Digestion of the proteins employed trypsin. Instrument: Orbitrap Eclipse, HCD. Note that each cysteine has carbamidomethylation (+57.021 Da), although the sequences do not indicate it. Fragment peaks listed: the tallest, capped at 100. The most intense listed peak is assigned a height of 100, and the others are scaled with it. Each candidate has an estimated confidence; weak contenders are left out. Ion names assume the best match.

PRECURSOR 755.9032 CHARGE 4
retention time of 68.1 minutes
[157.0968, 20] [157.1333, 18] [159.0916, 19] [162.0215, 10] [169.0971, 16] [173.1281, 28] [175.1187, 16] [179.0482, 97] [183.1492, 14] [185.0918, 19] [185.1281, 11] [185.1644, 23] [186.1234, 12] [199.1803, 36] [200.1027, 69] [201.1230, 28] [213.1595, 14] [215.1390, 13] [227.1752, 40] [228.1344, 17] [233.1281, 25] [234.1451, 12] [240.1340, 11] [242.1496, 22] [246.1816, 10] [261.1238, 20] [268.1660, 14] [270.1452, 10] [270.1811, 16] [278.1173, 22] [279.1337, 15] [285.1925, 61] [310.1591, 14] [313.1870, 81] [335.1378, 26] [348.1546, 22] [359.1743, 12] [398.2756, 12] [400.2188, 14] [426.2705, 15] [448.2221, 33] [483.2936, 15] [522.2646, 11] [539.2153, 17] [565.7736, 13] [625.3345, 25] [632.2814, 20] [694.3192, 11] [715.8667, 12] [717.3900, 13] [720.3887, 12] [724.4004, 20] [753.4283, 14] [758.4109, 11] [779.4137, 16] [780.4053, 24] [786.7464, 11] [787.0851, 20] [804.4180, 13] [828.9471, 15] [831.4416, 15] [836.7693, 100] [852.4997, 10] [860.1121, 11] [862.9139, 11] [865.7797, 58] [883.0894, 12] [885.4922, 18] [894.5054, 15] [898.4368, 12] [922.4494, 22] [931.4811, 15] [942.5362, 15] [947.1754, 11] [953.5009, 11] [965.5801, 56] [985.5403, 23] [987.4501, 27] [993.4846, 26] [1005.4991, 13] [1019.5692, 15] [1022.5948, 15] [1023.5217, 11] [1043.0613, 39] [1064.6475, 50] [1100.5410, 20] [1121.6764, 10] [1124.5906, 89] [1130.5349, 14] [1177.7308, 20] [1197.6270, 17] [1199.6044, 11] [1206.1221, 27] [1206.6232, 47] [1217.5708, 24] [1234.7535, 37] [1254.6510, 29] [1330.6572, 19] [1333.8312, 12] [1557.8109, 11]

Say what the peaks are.
200.1027 → b3
234.1451 → y2
242.1496 → int(GAI)
285.1925 → a4
313.1870 → b4
348.1546 → int(SPY)
398.2756 → a5
426.2705 → b5
539.2153 → int(PYYD)
565.7736 → y11++
720.3887 → y7
779.4137 → y15++
804.4180 → y22+++
828.9471 → y16++
836.7693 → y23+++
865.7797 → y24+++
885.4922 → y17++
922.4494 → y9
985.5403 → y19++
993.4846 → y10
1043.0613 → y20++
1124.5906 → y21++
1130.5349 → y11
1206.1221 → y22++
1206.6232 → y22++ isotope
1217.5708 → y12
1254.6510 → y23++
1330.6572 → y13
1557.8109 → y15

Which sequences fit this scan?
AGAIISPYYDSLLVKVISHASDLQSSASK (99%)

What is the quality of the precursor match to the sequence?
The calculated m/z is 755.9039, so the error is -1.0 ppm.

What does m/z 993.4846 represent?
The peak at m/z 993.4846 is y10: the last 10 residues (ASDLQSSASK), charge 1+.